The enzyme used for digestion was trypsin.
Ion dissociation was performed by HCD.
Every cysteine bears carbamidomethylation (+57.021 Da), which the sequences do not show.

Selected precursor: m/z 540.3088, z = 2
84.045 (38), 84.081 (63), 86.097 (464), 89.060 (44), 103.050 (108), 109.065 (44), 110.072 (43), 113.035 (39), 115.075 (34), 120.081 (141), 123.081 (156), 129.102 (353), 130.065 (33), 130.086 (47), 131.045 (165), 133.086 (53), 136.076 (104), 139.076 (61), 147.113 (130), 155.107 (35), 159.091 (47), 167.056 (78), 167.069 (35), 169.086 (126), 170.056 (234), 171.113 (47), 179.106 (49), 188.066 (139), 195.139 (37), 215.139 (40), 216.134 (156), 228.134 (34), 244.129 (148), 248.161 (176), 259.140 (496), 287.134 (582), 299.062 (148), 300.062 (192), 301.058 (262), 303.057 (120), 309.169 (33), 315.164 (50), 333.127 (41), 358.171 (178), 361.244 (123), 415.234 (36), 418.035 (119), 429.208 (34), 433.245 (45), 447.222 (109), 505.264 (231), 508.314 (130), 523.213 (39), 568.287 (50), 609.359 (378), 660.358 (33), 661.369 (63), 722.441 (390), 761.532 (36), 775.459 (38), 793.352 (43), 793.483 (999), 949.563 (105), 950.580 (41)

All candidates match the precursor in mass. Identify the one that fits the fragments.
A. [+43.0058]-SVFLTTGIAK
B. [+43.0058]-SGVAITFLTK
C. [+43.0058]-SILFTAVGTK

Choice B ([+43.0058]-SGVAITFLTK). The b and y ions that match come to 3 for A, 12 for B and 5 for C.

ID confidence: confident, 99%
Identified fragments: 84.081 immonium K-NH3; 86.097 immonium L/I; 103.050 a1; 120.081 immonium F; 129.102 y1-H2O; 130.086 y1-NH3; 131.045 b1; 147.113 y1; 170.056 b2-H2O; 171.113 int(VA); 188.066 b2; 215.139 int(IT); 228.134 int(GVA); 248.161 y2; 259.140 a3; 287.134 b3; 358.171 b4; 361.244 y3; 433.245 int(AITF); 508.314 y4; 609.359 y5; 722.441 y6; 793.483 y7; 949.563 y9